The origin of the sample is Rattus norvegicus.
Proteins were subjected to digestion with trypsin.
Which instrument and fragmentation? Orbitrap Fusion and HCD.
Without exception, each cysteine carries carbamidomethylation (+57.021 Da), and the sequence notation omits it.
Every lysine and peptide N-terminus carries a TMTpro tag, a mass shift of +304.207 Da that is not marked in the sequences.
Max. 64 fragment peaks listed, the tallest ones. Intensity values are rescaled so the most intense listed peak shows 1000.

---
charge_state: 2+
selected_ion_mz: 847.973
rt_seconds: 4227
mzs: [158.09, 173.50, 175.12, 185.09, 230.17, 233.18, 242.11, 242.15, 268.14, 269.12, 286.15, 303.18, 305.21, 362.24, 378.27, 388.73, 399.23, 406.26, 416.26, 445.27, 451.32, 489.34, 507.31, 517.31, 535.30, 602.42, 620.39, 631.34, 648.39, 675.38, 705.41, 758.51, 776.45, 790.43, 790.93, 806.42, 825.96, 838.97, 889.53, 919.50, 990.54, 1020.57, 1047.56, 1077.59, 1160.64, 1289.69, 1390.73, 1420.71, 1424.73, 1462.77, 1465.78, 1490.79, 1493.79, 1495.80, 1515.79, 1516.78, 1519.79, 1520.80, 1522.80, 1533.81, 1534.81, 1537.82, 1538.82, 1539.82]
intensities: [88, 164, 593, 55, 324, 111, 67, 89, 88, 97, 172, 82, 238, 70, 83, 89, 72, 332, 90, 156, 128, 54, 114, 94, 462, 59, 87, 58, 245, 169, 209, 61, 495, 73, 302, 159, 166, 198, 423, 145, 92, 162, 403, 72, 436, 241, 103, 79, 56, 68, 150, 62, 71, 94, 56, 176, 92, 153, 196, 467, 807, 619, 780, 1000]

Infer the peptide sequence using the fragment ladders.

The precursor sits at m/z 847.973 with charge 2+, so the neutral mass is 1693.931 Da.

Reading from the C-terminal end, the y series starts at water plus a proton (19.018):
y1 175.12: +156.10 = R
y2 303.18: +128.06 = Q
y3 416.26: +113.08 = L/I
y4 517.31: +101.05 = T
y6 675.38: +158.07 = possibly A + S, or G + T
y7 806.42: +131.04 = M
y8 919.50: +113.08 = L/I
y9 990.54: +71.04 = A
y10 1047.56: +57.02 = G
y11 1160.64: +113.08 = L/I
y12 1289.69: +129.05 = E
From the end of the y ladder to the whole peptide (MH+): 405.25 = T with the terminal +304.21

The b series goes from the N-terminus, and its starting value is a proton (1.007):
b1 406.26: +405.25 = T with the terminal +304.21
b2 535.30: +129.04 = E
b3 648.39: +113.09 = L/I
b4 705.41: +57.02 = G
b5 776.45: +71.04 = A
b6 889.53: +113.08 = L/I
b7 1020.57: +131.04 = M
b8 1077.59: +57.02 = G

Across the two ladders, b 1077.59 to the complement of y 517.31: 101.05 = T

The assignment is TELGALMGTTLQR, and calculation gives its mass as 1693.936 Da. Note that the steps do not separate L from I.

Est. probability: 99%
Ions assigned:
175.12 y1
776.45 b5
535.30 b2
1160.64 y11
889.53 b6
1047.56 y10
406.26 b1
648.39 b3
1289.69 y12
305.21 cleaved tag
705.41 b4
838.97 p-H2O++
286.15 y2-NH3
675.38 y6
1020.57 b7
806.42 y7
919.50 y8
507.31 a2
517.31 y4
990.54 y9
416.26 y3
242.15 int LQ
158.09 y1-NH3
620.39 a3
378.27 a1
303.18 y2
1077.59 b8
399.23 y3-NH3